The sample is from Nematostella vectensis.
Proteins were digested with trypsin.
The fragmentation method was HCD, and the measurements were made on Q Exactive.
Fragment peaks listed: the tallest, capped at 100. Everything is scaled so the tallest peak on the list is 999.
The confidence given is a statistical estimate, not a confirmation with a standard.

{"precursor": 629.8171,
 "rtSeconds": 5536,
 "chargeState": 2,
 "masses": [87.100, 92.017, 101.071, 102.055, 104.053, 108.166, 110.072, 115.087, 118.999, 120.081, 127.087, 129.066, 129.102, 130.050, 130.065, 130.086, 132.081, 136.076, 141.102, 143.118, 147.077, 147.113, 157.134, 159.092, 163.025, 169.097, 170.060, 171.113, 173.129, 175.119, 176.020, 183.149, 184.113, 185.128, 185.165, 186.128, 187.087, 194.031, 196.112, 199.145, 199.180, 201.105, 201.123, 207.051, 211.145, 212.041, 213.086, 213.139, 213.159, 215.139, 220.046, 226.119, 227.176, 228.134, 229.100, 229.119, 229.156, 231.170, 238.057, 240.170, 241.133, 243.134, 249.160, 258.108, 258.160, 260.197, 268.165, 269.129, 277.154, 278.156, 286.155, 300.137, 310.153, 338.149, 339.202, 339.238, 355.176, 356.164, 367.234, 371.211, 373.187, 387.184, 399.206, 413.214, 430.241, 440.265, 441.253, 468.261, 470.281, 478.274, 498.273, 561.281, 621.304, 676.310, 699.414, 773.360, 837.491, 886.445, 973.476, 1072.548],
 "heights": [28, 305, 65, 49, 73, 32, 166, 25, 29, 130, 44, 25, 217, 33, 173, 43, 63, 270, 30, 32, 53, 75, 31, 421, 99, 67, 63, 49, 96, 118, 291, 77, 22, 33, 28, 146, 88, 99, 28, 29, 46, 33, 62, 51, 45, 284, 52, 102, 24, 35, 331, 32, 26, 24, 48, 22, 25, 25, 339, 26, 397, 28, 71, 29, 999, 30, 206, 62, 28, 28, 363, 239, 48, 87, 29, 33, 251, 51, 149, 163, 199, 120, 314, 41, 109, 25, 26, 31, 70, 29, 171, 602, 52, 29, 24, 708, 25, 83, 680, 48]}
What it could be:
* WVSLPDMPSAR [0.99]
Mods: none
Explained intensity: 44%
Bonds covered: 8 of 10
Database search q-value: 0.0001
Source protein: Uncharacterized protein (NEMVEDRAFT_v1g231809, A7RHG1)
Location: 134-144
Organism: Nematostella vectensis
Neutral mass: 1257.620 Da
Order not shown by the fragments: P8-A10
Peaks accounted for: 104.053 imm M; 159.092 imm W; 173.129 internal SL-CO; 175.119 y1; 183.149 internal LP-CO; 201.105 internal MP-CO; 201.123 internal SL; 211.145 internal LP; 213.086 internal PD; 229.100 internal MP; 258.160 a2; 286.155 b2; 355.176 b3-H2O; 373.187 b3; 387.184 y7++; 413.214 y4-NH3; 430.241 y4; 468.261 b4-H2O; 561.281 y5; 621.304 precursor-NH3++; 676.310 y6; 773.360 y7; 886.445 y8; 973.476 y9; 1072.548 y10